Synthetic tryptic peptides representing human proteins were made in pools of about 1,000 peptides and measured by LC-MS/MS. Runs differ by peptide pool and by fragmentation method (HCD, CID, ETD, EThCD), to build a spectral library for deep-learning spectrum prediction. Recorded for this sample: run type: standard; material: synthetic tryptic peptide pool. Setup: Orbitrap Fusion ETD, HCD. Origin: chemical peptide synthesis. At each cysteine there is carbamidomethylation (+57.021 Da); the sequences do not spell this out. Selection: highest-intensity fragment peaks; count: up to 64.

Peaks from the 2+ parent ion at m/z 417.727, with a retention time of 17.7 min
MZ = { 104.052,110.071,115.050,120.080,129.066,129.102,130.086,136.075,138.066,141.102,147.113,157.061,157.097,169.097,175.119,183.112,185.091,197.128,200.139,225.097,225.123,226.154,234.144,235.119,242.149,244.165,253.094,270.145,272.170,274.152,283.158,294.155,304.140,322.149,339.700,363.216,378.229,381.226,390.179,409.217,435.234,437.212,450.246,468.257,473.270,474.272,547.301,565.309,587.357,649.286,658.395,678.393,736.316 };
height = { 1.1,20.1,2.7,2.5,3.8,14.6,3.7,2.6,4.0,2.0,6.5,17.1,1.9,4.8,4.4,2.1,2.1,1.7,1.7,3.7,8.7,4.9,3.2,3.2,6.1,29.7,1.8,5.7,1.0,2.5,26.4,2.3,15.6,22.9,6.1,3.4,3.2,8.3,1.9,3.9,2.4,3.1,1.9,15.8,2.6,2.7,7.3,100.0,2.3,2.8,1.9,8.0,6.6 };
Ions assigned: 147.113 (y1+ +K), 244.165 (y2+ +P), 381.226 (y3+ +H), 468.257 (y4+ +S), 565.309 (y5+ +P), 283.158 (y5++), 678.393 (y6+ +L), 339.700 (y6++), 157.061 (b1+ +(+42.01)-N), 270.145 (b2+ +L), 129.102 (y1-H2O+), 130.086 (y1-NH3+), 226.154 (y2-H2O+), 363.216 (y3-H2O+), 450.246 (y4-H2O+), 547.301 (y5-H2O+), 274.152 (y5-H2O++), 129.066 (a1+), 242.149 (a2+), 409.217 (parent-NH3++), 157.097 (internal PS-CO), 185.091 (internal PS), 225.097 (internal SH), 235.119 (internal HP), 304.140 (internal PSH-H2O), 322.149 (internal PSH), 435.234 (internal LPSH), 110.071 (immonium H)
Rank 1: (+42.01)-NLPSHPK, probability 90%
Elemental formula: C37H59N11O11
Calculated mass: 833.4396 Da
Share of listed intensity explained: 83%
Bonds covered: 6 of 6
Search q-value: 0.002
Order not shown by the fragments: none